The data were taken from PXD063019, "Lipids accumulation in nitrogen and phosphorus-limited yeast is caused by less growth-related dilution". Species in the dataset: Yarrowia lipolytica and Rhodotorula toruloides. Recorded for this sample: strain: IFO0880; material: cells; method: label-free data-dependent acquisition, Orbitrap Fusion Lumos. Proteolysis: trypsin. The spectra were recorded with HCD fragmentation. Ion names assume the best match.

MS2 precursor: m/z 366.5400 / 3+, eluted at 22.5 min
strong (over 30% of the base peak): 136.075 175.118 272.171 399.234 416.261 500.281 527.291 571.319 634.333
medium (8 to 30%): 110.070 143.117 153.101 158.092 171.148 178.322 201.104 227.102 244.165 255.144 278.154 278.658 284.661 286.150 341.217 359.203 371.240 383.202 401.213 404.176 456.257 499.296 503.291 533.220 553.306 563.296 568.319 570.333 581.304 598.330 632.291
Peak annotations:
mz,ion
175.118,y1
272.171,y2
401.213,y3
500.281,y4
571.319,y5
286.150,b2
399.234,b3
527.291,b4
598.330,b5
158.092,y1-NH3
255.144,y2-NH3
383.202,y3-H2O
553.306,y5-H2O
581.304,b5-NH3
371.240,a3
499.296,a4
570.333,a5
227.102,int. EP
Candidate peptides:
1) RELQAVEPR - 0.99
PTMs: none; Theoretical neutral mass: 1096.5989 Da; Matched intensity: 52%; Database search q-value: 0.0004; Measured neutral mass: 1096.598 Da; Residues whose order the peaks leave open: R1-E2